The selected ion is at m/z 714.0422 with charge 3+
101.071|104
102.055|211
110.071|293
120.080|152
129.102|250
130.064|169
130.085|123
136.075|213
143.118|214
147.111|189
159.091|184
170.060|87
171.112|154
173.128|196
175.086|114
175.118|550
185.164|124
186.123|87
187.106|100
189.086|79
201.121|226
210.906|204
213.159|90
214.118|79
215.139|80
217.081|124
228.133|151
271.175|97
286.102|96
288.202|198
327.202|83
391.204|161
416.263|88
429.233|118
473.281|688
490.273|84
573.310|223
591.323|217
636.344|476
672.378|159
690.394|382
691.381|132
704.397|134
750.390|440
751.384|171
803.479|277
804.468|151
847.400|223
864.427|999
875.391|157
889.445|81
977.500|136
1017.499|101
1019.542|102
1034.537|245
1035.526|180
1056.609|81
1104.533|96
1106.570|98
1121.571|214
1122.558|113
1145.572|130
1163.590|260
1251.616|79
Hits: {"VPHGVTVISESGINNYGQIR": "confident, 99%"}
Mods: none; Formula: C93H150N28O30; Error: -1.2 ppm; Intensity explained: 73%; Bonds covered: 15 of 19; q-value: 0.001; Measured neutral mass: 2139.105 Da; Residues the ladder does not order: V1-G4, S9-E10
Identified fragments:
m/z 175.118: y1 +R
m/z 288.202: y2 +I
m/z 416.263: y3 +Q
m/z 473.281: y4 +G
m/z 636.344: y5 +Y
m/z 750.390: y6 +N
m/z 864.427: y7 +N
m/z 977.500: y8 +I
m/z 1034.537: y9 +G
m/z 1121.571: y10 +S
m/z 391.204: b4
m/z 490.273: b5 +V
m/z 591.323: b6 +T
m/z 690.394: b7 +V
m/z 803.479: b8 +I
m/z 1019.542: b10 +SE
m/z 1106.570: b11 +S
m/z 1163.590: b12 +G
m/z 271.175: y2-NH3
m/z 847.400: y7-NH3
m/z 1017.499: y9-NH3
m/z 1104.533: y10-NH3
m/z 187.106: b4-H2O^2+
m/z 573.310: b6-H2O
m/z 672.378: b7-H2O
m/z 143.118: internal GI-CO
m/z 171.112: internal GI
m/z 173.128: internal VT-CO
m/z 185.164: internal VI-CO
m/z 189.086: internal SE-CO
m/z 201.121: internal VT
m/z 213.159: internal VI
m/z 217.081: internal SE
m/z 228.133: internal IN
m/z 429.233: internal VISE
m/z 101.071: imm. Q
m/z 102.055: imm. E
m/z 110.071: imm. H
m/z 136.075: imm. Y

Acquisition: Protease for the digest: trypsin. Note that the instrument was Q Exactive HF-X.